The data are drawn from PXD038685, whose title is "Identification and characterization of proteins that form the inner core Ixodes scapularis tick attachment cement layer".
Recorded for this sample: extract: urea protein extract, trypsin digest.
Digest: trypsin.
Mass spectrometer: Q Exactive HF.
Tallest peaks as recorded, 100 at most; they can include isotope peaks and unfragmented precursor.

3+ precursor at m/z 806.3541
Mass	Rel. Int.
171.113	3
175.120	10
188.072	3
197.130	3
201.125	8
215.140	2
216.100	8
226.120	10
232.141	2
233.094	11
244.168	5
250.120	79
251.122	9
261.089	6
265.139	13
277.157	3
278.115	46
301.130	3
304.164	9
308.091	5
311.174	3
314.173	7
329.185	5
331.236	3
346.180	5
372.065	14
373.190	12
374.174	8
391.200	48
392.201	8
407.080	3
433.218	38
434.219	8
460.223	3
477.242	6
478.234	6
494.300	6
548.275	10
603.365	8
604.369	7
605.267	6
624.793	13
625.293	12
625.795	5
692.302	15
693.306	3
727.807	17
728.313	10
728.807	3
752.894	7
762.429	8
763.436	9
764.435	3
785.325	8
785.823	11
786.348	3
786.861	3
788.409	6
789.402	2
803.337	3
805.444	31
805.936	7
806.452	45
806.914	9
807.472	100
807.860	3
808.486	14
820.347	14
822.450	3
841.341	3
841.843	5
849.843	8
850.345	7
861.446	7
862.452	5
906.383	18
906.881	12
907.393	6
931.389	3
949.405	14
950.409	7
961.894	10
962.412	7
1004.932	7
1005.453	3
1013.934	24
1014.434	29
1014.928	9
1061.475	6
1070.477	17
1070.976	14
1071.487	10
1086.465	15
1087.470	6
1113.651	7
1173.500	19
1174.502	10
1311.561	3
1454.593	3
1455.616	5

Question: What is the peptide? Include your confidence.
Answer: NYLSQLEDGSHSHEQSGDSNGR
P(correct): 99%

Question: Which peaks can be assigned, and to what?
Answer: 250.12 (a2), 391.20 (b3), 278.12 (b2), 433.22 (y4), 1014.43 (y19++ isotope), 1013.93 (y19++), 1173.50 (y11), 906.38 (y17++), 1070.48 (y20++), 727.81 (y14++), 692.30 (y7), 1086.47 (y10), 820.35 (y8), 949.41 (y9), 1070.98 (y20++ isotope), 906.88 (y17++ isotope), 373.19 (b3-H2O), 785.82 (y15++ isotope), 175.12 (y1), 961.89 (y18-NH3++), 1071.49 (y20++ 2nd isotope), 728.31 (y14++ isotope), 1174.50 (y11 isotope), 1014.93 (y19++ 2nd isotope), 251.12 (a2 isotope), 849.84 (y16++), 374.17 (b3-NH3), 392.20 (b3 isotope), 216.10 (internal-SQ), 434.22 (y4 isotope), 201.13 (internal-LS), 785.33 (y15++), 850.35 (y16++ isotope), 1004.93 (y19-H2O++), 950.41 (y9 isotope), 1061.48 (y20-H2O++), 605.27 (y6), 261.09 (b2-NH3), 1087.47 (y10 isotope), 478.23 (b4), 329.19 (internal-LSQ), 346.18 (y3), 841.84 (y16-NH3++ isotope), 693.31 (y7 isotope), 841.34 (y16-NH3++), 311.17 (internal-LSQ-H2O), 931.39 (y9-H2O), 1454.59 (y14), 460.22 (b4-H2O), 803.34 (y8-NH3), 277.16 (internal-YL), 232.14 (y2)

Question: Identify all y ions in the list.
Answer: y1, y2, y3, y4, y6, y7, y8, y9, y10, y11, y14, y15, y16, y17, y19 and y20.

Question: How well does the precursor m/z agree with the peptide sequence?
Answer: From the calculated m/z, 806.3498, an error of +5.3 ppm follows.

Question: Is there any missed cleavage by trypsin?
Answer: None were missed.